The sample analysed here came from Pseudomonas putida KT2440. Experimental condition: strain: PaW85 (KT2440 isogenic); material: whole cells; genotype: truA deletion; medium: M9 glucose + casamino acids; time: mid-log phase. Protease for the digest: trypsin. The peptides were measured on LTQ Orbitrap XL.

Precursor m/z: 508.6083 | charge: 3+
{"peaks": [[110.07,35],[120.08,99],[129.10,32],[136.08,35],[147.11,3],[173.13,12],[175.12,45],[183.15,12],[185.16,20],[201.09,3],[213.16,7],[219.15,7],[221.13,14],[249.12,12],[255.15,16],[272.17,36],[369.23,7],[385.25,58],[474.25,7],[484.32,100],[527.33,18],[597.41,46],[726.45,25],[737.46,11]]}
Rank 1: FTTFETAELVLPR
Assignment confidence: 99%
Precursor mass error: -0.0 ppm
Protein match: Transcriptional repressor NrdR (nrdR, Q88QI0)
Residues: 38-50
Protein's organism: Pseudomonas putida
Observed mass: 1522.803 Da
Order not fixed by the main ion series: F1-T2, T3-A7
Explained peaks: 120.08 (F immonium); 175.12 (y1); 185.16 (int(LV-CO)); 201.09 (int(AE)); 213.16 (int(LV)); 221.13 (a2); 249.12 (b2); 255.15 (y2-NH3); 272.17 (y2); 385.25 (y3); 484.32 (y4); 597.41 (y5); 726.45 (y6)